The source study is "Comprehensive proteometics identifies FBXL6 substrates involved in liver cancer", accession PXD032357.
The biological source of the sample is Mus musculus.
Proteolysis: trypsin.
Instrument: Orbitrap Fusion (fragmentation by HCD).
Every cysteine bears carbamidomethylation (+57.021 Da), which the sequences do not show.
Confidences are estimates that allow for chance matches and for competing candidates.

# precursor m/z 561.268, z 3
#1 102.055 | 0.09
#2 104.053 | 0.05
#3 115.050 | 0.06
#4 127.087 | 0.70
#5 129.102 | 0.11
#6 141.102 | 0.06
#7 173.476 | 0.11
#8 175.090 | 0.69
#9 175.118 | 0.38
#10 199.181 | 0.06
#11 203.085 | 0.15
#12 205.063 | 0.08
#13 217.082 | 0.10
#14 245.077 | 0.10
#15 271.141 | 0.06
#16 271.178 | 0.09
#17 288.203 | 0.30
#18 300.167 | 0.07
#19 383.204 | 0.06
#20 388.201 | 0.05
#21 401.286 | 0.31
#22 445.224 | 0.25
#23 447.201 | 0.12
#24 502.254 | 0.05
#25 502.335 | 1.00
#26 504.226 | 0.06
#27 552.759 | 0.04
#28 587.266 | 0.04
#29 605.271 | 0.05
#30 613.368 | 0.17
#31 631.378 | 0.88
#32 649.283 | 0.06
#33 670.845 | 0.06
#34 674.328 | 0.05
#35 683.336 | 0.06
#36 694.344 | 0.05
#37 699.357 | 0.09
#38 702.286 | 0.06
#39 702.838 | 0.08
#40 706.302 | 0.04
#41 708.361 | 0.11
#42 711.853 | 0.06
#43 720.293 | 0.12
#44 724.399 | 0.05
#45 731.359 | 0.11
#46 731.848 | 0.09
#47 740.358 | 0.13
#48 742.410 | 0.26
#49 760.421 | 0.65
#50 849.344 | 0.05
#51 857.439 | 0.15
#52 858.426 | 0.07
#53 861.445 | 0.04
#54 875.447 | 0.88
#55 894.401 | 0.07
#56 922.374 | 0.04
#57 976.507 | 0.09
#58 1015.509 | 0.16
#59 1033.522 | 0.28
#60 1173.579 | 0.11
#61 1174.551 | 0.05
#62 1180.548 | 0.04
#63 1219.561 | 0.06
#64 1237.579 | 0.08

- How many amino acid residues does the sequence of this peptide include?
  The peptide is 14 residues long.

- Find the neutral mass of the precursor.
  A neutral mass of 1680.782 Da follows from (m/z − 1.00728) × 3.

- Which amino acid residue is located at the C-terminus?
  The residue is arginine (R).

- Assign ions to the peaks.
  102.055 → imm E
104.053 → imm M
175.090 → a2
175.118 → y1
203.085 → b2
205.063 → internal GM[+15.9949]
217.082 → internal TD
245.077 → internal DE
271.178 → y2-NH3
288.203 → y2
300.167 → internal K[+114.0429]G
401.286 → y3
445.224 → b3
447.201 → internal K[+114.0429]GM[+15.9949]
502.335 → y4
504.226 → internal K[+114.0429]GM[+15.9949]G
613.368 → y5-H2O
631.378 → y5
649.283 → b5
706.302 → b6
708.361 → y12-CH4SO²⁺
731.359 → y12-H2O²⁺
731.848 → y12-NH3²⁺
740.358 → y12²⁺
742.410 → y6-H2O
760.421 → y6
857.439 → y7-H2O
858.426 → y7-NH3
875.447 → y7
922.374 → b8
976.507 → y8
1015.509 → y9-H2O
1033.522 → y9
1173.579 → y11-CH4SO
1180.548 → y10
1219.561 → y11-H2O
1237.579 → y11

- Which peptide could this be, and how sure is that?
  AMK[+114.0429]GM[+15.9949]GTDEETLIR, probability 99%

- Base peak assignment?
  For m/z 502.335, the assignment is y4: the last 4 residues (TLIR), charge 1+.

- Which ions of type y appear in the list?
  y1, y2, y3, y4, y5, y6, y7, y8, y9, y10, y11 and y12.

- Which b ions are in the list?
  b2, b3, b5, b6 and b8.

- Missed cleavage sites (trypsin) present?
  None.